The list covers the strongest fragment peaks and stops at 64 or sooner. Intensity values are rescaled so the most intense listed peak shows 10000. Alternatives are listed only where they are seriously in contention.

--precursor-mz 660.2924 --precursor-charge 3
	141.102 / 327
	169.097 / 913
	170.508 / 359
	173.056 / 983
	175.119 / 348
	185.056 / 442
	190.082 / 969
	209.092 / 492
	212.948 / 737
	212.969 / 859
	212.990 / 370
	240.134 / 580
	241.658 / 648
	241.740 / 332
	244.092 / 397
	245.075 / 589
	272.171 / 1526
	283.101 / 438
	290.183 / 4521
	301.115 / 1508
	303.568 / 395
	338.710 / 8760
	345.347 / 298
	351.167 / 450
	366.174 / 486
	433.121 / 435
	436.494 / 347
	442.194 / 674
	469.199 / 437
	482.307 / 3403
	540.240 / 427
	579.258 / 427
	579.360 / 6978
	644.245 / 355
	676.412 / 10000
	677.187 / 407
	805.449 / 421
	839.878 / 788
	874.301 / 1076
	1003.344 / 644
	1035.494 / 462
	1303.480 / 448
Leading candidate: GDQPAASDSDDDEPPPLPR, 0.99
Chemical formula: C81H123N23O35 | Calculated monoisotopic mass: 1977.8552 Da | Precursor mass error: +0.1 ppm | Intensity explained: 82% | Bonds covered: 11 of 18 | From protein: Membrane-associated progesterone receptor component 1 (PGRMC1, Q17QC0) | Measured neutral mass: 1977.855 Da
Annotated peaks: 141.102: int(PA-CO); 169.097: int(PA); 173.056: b_2; 175.119: y_1; 240.134: int(PAA); 241.658: y_4^2; 244.092: int(DQ); 245.075: int(DE); 272.171: y_2; 283.101: b_3-H2O; 290.183: y_5^2; 301.115: b_3; 338.710: y_6^2; 433.121: int(DSDD); 442.194: int(PAASD); 469.199: b_5; 482.307: y_4; 540.240: b_6; 579.360: y_5; 676.412: y_6; 805.449: y_7; 839.878: y_16^2; 1035.494: y_9

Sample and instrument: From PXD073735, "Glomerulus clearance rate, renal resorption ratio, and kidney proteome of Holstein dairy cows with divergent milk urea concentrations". Source species: Bos taurus. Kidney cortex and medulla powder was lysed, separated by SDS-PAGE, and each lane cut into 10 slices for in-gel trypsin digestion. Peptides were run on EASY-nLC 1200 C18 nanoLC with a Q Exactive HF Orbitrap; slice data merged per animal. Sample details: strain: German Holstein; material: kidney cortex and medulla; medium: total mixed ration, 15% crude protein. The proteins underwent trypsin digestion. MS/MS acquired on Q Exactive HF.